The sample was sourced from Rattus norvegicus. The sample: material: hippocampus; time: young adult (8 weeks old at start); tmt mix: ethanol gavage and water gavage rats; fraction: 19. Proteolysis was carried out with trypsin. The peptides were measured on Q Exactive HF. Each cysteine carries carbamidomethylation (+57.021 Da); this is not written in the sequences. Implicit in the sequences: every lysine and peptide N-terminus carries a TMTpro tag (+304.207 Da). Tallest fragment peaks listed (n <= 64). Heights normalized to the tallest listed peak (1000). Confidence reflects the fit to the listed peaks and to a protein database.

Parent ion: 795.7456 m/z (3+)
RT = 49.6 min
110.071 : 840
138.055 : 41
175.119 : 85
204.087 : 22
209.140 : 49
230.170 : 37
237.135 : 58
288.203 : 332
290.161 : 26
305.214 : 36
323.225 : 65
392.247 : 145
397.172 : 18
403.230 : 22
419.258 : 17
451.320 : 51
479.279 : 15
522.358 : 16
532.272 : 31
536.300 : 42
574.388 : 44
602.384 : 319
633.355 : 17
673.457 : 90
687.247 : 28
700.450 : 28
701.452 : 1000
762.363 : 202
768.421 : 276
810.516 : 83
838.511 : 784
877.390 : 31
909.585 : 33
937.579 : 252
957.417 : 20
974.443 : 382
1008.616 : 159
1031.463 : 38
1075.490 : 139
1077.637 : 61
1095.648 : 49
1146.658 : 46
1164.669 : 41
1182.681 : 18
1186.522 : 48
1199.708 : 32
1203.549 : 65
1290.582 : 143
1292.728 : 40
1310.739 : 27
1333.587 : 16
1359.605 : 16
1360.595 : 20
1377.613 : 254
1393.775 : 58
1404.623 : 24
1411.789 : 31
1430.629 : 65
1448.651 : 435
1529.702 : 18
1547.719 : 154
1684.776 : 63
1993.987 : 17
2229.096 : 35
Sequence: SPLVHVASSQTPDTEEDLR
Confidence: near certain, 99%
Mods: only the fixed ones
Molecular formula: C95[13C]7H166N26[15N]2O37
Theoretical neutral mass: 2384.2144 Da
Bonds covered: 16 of 18
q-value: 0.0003
From protein: GPRIN family member 3 (Gprin3, A0ABK0LZG4)
Species: Rattus norvegicus
Measured neutral mass: 2384.215 Da
Order not shown by the fragments: P2-L3, T14-E15
Fragment annotation:
110.071 : 840 <Imm-H>
138.055 : 41 <n/a>
175.119 : 85 <y1>
204.087 : 22 <n/a>
209.140 : 49 <VH-CO internal>
230.170 : 37 <n/a>
237.135 : 58 <VH internal>
288.203 : 332 <y2>
290.161 : 26 <n/a>
305.214 : 36 <intact tag>
323.225 : 65 <n/a>
392.247 : 145 <b1>
397.172 : 18 <n/a>
403.230 : 22 <y3>
419.258 : 17 <n/a>
451.320 : 51 <n/a>
479.279 : 15 <n/a>
522.358 : 16 <n/a>
532.272 : 31 <y4>
536.300 : 42 <n/a>
574.388 : 44 <a3>
602.384 : 319 <b3>
633.355 : 17 <n/a>
673.457 : 90 <a4>
687.247 : 28 <PDTEED internal>
700.450 : 28 <n/a>
701.452 : 1000 <b4>
762.363 : 202 <y6>
768.421 : 276 <n/a>
810.516 : 83 <a5>
838.511 : 784 <b5>
877.390 : 31 <y7>
909.585 : 33 <a6>
937.579 : 252 <b6>
957.417 : 20 <y8-NH3>
974.443 : 382 <y8>
1008.616 : 159 <b7>
1031.463 : 38 <n/a>
1075.490 : 139 <y9>
1077.637 : 61 <b8-H2O>
1095.648 : 49 <b8>
1146.658 : 46 <n/a>
1164.669 : 41 <b9-H2O>
1182.681 : 18 <b9>
1186.522 : 48 <y10-NH3>
1199.708 : 32 <n/a>
1203.549 : 65 <y10>
1290.582 : 143 <y11>
1292.728 : 40 <b10-H2O>
1310.739 : 27 <b10>
1333.587 : 16 <n/a>
1359.605 : 16 <y12-H2O>
1360.595 : 20 <y12-NH3>
1377.613 : 254 <y12>
1393.775 : 58 <b11-H2O>
1404.623 : 24 <n/a>
1411.789 : 31 <b11>
1430.629 : 65 <y13-H2O>
1448.651 : 435 <y13>
1529.702 : 18 <y14-H2O>
1547.719 : 154 <y14>
1684.776 : 63 <y15>
1993.987 : 17 <y18>
2229.096 : 35 <n/a>